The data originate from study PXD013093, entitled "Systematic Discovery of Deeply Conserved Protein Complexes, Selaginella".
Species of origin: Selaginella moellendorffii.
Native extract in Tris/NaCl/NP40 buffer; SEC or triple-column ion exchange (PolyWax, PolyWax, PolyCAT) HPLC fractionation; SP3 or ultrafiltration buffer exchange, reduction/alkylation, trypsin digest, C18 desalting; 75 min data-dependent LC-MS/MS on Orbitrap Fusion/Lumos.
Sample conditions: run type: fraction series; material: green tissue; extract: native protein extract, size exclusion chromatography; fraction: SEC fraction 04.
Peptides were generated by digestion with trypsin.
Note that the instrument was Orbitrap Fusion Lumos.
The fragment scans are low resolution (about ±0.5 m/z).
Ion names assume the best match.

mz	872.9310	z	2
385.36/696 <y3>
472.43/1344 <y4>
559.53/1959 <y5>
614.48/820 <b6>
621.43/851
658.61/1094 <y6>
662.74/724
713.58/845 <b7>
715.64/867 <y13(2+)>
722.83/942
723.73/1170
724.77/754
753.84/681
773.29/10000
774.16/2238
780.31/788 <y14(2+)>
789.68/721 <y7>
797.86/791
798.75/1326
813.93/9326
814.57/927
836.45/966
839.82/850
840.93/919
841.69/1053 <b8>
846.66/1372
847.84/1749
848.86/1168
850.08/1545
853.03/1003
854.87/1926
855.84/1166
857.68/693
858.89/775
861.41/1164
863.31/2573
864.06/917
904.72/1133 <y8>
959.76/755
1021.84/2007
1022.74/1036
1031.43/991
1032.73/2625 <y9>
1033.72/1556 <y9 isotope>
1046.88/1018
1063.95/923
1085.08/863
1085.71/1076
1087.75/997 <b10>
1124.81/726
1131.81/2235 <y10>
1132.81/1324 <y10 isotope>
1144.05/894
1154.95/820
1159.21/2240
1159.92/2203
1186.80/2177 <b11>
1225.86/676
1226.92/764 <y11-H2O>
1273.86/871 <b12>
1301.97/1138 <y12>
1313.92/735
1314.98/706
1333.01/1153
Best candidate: DAEQGLVQDMVSSPLR, secure
Modified residues: none; Elemental formula: C72H121N21O27S; Mass error: +0.7 ppm; Matched intensity: 27%; Bond coverage: 11 of 15; Neutral mass: 1743.847 Da; Residues the ladder does not order: D1-A2, G5-L6, P14-R16